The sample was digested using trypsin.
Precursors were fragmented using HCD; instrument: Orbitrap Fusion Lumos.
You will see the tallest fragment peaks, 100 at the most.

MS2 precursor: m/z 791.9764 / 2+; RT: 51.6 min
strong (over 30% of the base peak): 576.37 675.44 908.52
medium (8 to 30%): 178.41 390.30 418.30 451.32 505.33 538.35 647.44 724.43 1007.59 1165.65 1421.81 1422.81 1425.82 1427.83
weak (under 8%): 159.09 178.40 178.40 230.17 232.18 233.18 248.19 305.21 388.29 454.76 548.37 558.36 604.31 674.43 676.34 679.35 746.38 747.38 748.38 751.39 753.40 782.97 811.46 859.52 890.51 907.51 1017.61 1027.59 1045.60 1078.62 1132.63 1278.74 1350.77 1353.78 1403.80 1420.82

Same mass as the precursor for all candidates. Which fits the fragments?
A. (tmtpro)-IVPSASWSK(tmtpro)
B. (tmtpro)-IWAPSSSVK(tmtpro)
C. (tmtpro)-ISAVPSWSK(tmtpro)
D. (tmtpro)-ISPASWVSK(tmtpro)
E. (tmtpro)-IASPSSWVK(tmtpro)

Answer: C ((tmtpro)-ISAVPSWSK(tmtpro)). Matched b and y fragment ions: 9 for A, 4 for B, 16 for C, 8 for D and 6 for E.

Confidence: 0.99
Peak assignments: 451.32 is y1, 538.35 is y2, 724.43 is y3, 811.46 is y4, 908.52 is y5, 454.76 is y5^2+, 1007.59 is y6, 1078.62 is y7, 1165.65 is y8, 418.30 is b1, 505.33 is b2, 576.37 is b3, 675.44 is b4, 859.52 is b6, 1045.60 is b7, 1132.63 is b8, 890.51 is y5-H2O, 558.36 is b3-H2O, 1027.59 is b7-H2O, 390.30 is a1, 548.37 is a3, 647.44 is a4, 1017.61 is a7, 782.97 is p-H2O^2+, 159.09 is Imm-W, 305.21 is tag ion